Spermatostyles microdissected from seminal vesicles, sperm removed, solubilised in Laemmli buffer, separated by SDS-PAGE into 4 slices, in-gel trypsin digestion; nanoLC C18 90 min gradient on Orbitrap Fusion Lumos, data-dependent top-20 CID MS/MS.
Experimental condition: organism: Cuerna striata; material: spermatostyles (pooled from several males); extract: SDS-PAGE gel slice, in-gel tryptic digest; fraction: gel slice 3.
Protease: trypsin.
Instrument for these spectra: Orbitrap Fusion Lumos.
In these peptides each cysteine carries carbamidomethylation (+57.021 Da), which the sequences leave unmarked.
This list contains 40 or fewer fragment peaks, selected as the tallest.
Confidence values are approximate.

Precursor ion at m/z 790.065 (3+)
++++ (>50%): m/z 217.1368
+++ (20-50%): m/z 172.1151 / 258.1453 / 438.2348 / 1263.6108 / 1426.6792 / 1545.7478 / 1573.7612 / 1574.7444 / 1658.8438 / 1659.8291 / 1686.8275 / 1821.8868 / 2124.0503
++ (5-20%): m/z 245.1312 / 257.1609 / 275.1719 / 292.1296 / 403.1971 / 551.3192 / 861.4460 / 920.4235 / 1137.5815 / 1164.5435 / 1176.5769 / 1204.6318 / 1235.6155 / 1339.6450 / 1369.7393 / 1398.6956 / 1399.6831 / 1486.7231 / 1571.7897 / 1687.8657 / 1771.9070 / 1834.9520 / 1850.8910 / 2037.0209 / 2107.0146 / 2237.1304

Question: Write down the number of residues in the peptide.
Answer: Residues: 19.

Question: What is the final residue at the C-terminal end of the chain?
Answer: Lysine (K).

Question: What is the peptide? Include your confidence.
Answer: MLSSDFNVNRPFVYFIYQK
ID confidence: confident

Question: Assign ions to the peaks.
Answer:
217.1368 → a2
245.1312 → b2
257.1609 → y2-H2O
258.1453 → y2-NH3
275.1719 → y2
438.2348 → y3
551.3192 → y4
861.4460 → y6
1164.5435 → b10
1204.6318 → y9
1687.8657 → y13
1834.9520 → y14
2037.0209 → y16
2107.0146 → y17-NH3
2124.0503 → y17
2237.1304 → y18

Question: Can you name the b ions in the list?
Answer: b2 and b10.